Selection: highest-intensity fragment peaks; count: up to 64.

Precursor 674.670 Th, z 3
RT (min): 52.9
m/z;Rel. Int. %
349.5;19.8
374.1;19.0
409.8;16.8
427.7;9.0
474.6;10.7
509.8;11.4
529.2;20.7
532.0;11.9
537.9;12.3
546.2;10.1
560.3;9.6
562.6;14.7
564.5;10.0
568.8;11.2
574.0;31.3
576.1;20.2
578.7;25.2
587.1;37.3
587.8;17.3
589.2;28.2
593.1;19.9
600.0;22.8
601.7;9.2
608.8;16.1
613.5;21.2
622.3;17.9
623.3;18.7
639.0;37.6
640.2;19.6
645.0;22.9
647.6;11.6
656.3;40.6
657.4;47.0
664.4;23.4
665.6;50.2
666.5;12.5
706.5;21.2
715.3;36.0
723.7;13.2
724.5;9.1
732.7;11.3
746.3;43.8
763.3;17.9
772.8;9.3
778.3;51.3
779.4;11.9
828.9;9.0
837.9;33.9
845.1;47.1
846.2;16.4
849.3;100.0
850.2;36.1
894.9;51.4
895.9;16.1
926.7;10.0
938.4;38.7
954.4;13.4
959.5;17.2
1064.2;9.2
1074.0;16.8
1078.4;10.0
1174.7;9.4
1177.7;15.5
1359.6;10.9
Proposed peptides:
1. GDKFQGLVNDVANALMDSK	0.99
PTMs: none | Theoretical neutral mass: 2020.9888 Da | Matched intensity: 45% | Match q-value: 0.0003 | Source protein: Elongation factor Ts (tsf, B2UPX5) | Protein positions: 88-106 | Precursor neutral mass: 2020.988 Da | Order not shown by the fragments: G1-Q5, G6-L7, L15-M16
Ion assignments: y9 2+ (474.6); b10 2+ (537.9); b5 (576.1); b11 2+ (587.1); y11 2+ (589.2); y5 (593.1); b12 2+ (623.3); y12 2+ (639.0); y6 (664.4); b14 2+ (715.3); y14 2+ (723.7); b7 (746.3); y7 (778.3); y7 iso1 (779.4); b16 2+ (837.9); y8 (849.3); y8 iso1 (850.2); b17 2+ (894.9); b18 2+ (938.4); b9 (959.5)

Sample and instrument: The sample originates from Akkermansia muciniphila ATCC BAA-835. Conditions of this sample: strain: Muc T (ATCC BAA-835); material: cells; genotype: wild type; medium: basal medium with 0.5% purified mucin; time: 15 h. The proteins had been digested by trypsin. MS2 spectra: CID, acquired on LTQ Orbitrap. Fragment tolerance: 0.5 m/z.